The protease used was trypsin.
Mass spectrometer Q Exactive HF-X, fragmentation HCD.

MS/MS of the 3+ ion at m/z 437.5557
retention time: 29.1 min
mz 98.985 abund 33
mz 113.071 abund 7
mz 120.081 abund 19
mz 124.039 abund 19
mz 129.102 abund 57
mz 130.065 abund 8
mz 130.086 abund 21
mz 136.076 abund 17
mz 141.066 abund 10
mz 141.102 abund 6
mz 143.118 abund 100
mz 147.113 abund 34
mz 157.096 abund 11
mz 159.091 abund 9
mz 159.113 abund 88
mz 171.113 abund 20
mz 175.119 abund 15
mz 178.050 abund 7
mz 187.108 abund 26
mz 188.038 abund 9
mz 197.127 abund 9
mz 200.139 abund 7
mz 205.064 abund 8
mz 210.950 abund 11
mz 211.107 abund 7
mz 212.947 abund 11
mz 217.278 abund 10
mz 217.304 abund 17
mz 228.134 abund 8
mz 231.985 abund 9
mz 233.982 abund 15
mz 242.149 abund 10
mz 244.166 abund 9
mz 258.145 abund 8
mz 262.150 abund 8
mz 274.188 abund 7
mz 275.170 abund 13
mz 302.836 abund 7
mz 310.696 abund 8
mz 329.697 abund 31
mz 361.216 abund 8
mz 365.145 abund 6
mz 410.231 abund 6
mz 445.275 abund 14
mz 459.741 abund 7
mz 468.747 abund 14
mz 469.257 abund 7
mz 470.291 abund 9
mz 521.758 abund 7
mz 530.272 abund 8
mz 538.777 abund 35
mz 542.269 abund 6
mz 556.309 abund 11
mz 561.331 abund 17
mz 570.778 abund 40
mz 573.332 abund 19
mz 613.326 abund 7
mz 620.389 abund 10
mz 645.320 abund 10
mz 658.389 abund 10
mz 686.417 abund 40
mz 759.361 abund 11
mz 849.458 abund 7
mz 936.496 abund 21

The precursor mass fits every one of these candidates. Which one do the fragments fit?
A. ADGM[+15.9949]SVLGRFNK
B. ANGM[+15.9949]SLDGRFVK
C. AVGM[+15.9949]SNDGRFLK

Best fit: C
Matched b and y ion counts: 1 for A, 2 for B and 10 for C.

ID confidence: near certain
Fragment ions: 143.12 (a2+), 129.10 (y1-H2O+), 570.78 (y10++), 538.78 (y10-CH4SO++), 147.11 (y1+), 936.50 (y8+), 130.09 (y1-NH3+), 171.11 (b2+), 120.08 (immonium F), 468.75 (y8++), 620.39 (y5+), 228.13 (b3+), 310.70 (y5++), 459.74 (y8-H2O++), 849.46 (y7+), 200.14 (a3+), 542.27 (y9++)